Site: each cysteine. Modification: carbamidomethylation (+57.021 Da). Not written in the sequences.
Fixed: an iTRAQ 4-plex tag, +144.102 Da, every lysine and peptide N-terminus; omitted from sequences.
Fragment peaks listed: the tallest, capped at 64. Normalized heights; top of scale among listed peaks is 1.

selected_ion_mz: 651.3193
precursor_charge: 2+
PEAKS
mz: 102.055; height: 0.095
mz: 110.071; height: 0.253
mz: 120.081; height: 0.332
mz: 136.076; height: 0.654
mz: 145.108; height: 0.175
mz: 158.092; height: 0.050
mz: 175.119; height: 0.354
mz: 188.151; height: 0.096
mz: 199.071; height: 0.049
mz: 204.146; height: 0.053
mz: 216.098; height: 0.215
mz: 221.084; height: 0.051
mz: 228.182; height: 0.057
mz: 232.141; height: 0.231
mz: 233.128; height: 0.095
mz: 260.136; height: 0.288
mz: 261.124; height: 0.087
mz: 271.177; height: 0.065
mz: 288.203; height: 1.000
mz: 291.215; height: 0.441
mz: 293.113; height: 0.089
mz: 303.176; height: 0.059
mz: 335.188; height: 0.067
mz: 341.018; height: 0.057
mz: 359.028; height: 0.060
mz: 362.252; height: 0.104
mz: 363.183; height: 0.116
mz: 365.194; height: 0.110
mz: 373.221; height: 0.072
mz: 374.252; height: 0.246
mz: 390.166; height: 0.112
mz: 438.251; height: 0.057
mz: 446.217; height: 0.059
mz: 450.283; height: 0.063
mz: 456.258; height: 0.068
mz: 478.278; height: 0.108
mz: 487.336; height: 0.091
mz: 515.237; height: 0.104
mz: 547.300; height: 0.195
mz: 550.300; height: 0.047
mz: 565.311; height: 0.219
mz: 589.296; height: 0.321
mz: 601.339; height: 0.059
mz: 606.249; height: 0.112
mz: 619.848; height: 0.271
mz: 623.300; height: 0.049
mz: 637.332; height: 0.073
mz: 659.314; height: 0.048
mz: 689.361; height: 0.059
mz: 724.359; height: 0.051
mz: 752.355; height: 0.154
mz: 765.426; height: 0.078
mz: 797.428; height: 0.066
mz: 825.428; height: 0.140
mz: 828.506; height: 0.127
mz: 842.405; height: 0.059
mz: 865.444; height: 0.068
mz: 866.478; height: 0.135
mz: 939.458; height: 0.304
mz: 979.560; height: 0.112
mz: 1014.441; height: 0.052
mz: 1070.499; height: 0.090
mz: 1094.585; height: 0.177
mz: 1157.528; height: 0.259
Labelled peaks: 175.119 y1, 288.203 y2, 550.300 y4, 842.405 y6, 939.458 y7, 1070.499 y8, 232.141 b1, 363.183 b2, 623.300 b4, 1014.441 b7, 158.092 y1-NH3, 271.177 y2-NH3, 204.146 a1, 335.188 a2, 390.166 int PYE, 102.055 imm E, 120.081 imm F, 136.076 imm Y, 145.108 intact tag
Sequences that fit:
#1 SMPYEFDIR - confident, 99%
Modified residues: only the fixed ones
Formula: C56[13C]3H88N13[15N]O17S
Calculated monoisotopic mass: 1300.6244 Da
Error: -0.2 ppm
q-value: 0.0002
Protein: Extracellular sulfatase Sulf-2 (Sulf2, Q8CFG0)

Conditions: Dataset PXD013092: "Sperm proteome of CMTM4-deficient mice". The biological material was derived from Mus musculus. Digested with trypsin. Data were collected on Q Exactive.